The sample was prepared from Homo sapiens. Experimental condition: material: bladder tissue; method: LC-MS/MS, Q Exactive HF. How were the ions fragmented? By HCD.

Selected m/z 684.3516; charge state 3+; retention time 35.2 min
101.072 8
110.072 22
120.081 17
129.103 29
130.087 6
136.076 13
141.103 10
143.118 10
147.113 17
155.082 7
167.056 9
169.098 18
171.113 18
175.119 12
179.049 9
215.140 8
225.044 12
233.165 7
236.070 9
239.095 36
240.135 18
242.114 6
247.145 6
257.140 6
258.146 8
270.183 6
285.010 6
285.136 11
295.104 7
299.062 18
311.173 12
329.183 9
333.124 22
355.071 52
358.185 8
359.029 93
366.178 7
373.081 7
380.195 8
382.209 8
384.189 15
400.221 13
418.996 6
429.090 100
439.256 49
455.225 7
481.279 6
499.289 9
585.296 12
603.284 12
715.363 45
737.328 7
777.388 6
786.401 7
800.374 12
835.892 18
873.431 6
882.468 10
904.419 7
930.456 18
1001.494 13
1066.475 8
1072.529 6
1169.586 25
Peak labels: 147.113 -> y1 | 715.363 -> y7 | 358.185 -> y7++ | 786.401 -> y8 | 873.431 -> y9 | 930.456 -> y10 | 1001.494 -> y11 | 1072.529 -> y12 | 1169.586 -> y13 | 585.296 -> y13++ | 171.113 -> b2 | 270.183 -> b3 | 499.289 -> b6 | 882.468 -> b11 | 129.103 -> y1-H2O | 130.087 -> y1-NH3 | 258.146 -> y2-H2O | 481.279 -> b6-H2O | 143.118 -> a2 | 240.135 -> internal AAP | 242.114 -> internal PGS | 311.173 -> internal AAPA | 329.183 -> internal AVSA | 384.189 -> internal PGSAA | 455.225 -> internal PAAGSA
ID: VAVSAAPGSAAPAAGSAPAAAEEK
Confidence: 90%
Modified residues: none; Precursor mass error: -0.1 ppm; Intensity explained: 32%; Bond coverage: 11 of 23; Taxon: Homo sapiens; Observed mass: 2050.033 Da